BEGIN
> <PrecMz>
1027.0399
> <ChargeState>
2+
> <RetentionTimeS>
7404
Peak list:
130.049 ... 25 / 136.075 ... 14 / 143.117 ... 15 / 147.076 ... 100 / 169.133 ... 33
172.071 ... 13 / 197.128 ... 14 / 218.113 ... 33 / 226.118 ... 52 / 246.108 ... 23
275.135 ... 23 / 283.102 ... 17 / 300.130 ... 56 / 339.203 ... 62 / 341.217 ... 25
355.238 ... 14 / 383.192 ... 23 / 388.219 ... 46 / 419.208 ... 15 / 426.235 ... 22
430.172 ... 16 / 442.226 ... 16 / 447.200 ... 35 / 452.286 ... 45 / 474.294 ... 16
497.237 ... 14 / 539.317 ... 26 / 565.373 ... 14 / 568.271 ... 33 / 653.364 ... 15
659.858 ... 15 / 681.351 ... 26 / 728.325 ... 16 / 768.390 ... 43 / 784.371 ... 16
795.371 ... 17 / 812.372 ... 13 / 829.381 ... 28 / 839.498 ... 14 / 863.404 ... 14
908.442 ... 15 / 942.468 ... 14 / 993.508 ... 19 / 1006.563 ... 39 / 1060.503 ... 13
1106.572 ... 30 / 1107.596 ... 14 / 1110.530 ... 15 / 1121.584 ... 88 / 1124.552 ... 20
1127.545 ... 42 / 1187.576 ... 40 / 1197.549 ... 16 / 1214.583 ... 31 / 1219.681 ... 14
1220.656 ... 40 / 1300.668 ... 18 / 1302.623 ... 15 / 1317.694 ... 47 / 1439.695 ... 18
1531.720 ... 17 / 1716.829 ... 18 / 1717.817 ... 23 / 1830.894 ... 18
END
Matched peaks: y1 (147.08); y2 (218.11); y3 (275.14); y4 (388.22); y8 (839.50); b2 (172.07); b3 (300.13); b4 (447.20); b8 (829.38); b11 (1127.55); b12 (1214.58); b14 (1439.70); y1-17 (130.05); b3-17 (283.10); b4-17 (430.17); b11-17 (1110.53); b12-17 (1197.55); int PQI (339.20); int PEGV (383.19); int LSPQ (426.24); int PQII (452.29); int PEGVN (497.24); int PQIII (565.37); int PEGVNA (568.27)
Assignment: GNQFPEGVNALSPQIIIGAQ
P(correct): 99%
Runners-up: none found
Molecular formula: C91H145N25O29 | Monoisotopic mass: 2052.0640 Da | Error: +0.6 ppm | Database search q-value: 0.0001 | Protein: Pyruvate dehydrogenase E1 component subunit alpha (pdhA, P60089) | Taxon: Staphylococcus aureus | Termini: one end was not made by the enzyme | Order not shown by the fragments: G1-N2, P5-V8, N9-L11, P13-Q14

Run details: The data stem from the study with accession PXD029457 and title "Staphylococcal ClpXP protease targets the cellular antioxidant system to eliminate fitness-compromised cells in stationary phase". The biological material was derived from Staphylococcus aureus. The study asks how Staphylococcus aureus maintains population fitness in stationary phase after growth with excess glucose, proposing that acetate-induced protein damage triggers ClpXP-dependent cell death by degrading antioxidant capacity. Proteomes of a clpP mutant and wild type were compared in stationary phase, with three biological replicates per group. The protein sample was treated with trypsin for digestion. The mass spectrometer was Orbitrap Fusion Lumos.